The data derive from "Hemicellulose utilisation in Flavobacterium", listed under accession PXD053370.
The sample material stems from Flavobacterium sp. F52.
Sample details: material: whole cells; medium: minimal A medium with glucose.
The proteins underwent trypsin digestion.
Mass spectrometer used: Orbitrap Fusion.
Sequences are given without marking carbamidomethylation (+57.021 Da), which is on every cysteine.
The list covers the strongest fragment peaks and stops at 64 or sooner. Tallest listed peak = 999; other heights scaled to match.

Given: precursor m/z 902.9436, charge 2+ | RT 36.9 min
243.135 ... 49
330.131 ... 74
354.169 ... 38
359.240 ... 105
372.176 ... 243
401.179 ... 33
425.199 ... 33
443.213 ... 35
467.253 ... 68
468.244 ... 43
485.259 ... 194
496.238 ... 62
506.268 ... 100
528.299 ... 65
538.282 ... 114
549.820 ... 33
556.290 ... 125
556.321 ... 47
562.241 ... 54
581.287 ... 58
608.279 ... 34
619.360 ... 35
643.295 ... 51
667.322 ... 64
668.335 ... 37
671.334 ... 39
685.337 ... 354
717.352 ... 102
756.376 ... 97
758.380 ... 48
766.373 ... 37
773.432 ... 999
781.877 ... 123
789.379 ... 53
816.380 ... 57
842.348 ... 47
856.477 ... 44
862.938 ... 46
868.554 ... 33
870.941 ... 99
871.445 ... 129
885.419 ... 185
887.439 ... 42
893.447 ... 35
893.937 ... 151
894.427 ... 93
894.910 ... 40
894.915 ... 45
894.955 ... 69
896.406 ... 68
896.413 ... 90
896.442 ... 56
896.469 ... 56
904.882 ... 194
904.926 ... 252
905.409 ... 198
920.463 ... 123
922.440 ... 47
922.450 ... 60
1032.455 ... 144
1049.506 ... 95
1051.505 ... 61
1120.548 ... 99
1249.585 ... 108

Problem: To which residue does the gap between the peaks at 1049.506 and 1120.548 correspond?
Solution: The distance between the peaks is 71.042, which fits the residue mass of alanine (A), 71.037.

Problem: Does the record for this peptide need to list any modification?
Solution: Yes. Present: oxidation on M9 and oxidation on M13.

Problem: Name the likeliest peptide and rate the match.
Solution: EIELAEAEM(ox)PGLM(ox)ALR
Probability: 99%

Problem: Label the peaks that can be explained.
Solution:
243.14	b2
330.13	internal EAE
354.17	b3-H2O
359.24	y3
372.18	b3
443.21	internal ELAE
467.25	b4-H2O
485.26	b4
506.27	y4
528.30	a5
538.28	b5-H2O
556.29	b5
619.36	y5
667.32	b6-H2O
685.34	b6
717.35	y13++
756.38	b7
773.43	y7
781.88	y14++
870.94	precursor-CH4SO++
871.45	precursor-CH4SO++ 13C
885.42	b8
893.94	precursor-H2O++
894.43	precursor-NH3++
920.46	y8
1032.46	b9
1049.51	y9
1120.55	y10
1249.59	y11